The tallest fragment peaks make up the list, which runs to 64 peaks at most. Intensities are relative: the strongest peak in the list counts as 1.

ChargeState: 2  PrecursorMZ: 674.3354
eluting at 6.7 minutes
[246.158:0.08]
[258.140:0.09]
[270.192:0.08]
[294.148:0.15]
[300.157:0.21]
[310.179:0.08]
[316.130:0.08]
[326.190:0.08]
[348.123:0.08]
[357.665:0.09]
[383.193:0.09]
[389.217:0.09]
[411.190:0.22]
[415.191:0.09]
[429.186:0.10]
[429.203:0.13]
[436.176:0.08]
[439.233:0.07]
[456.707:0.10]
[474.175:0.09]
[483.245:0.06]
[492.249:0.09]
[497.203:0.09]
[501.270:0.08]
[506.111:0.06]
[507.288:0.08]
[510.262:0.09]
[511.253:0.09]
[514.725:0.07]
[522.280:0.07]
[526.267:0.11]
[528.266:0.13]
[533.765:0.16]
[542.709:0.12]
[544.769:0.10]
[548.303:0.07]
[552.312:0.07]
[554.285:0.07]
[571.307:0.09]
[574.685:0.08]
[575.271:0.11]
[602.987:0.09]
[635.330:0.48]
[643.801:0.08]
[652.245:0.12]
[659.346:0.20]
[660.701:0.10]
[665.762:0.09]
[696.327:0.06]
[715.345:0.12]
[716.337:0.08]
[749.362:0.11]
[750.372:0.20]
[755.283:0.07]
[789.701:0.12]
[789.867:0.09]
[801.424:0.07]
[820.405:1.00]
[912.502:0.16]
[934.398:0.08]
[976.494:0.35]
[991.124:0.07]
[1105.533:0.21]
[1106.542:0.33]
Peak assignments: y7 at 820.41, y5 at 635.33, y9 at 976.49, b4-H2O at 411.19, int(LEG) at 300.16, y10 at 1105.53, y9-CH4SO at 912.50, y2 at 294.15, b4 at 429.20, b5 at 528.27, y6 at 749.36, y10-NH3^2 at 544.77, b5-H2O at 510.26, b7-NH3 at 696.33
Likeliest peptide: ELEGVANPIMM(+15.99)K - highly likely, 90%; alternatively ELEGVANPIM(+15.99)MK - less likely, 10%
Too few site-determining ions to place the modification firmly.
Formula: C57H98N14O19S2 | Precursor error: -0.9 ppm | Matched intensity: 41% | Backbone bonds with an ion: 7 of 11

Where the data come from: The sample derives from Chaetomium globosum. Recorded for this sample: material: secretome; medium: Mandels medium with 10 g/L arabinoxylan; extract: streptavidin bead pull-down, tryptic digest. Peptides were generated by digestion with trypsin. The experiment used timsTOF HT as its mass spectrometer.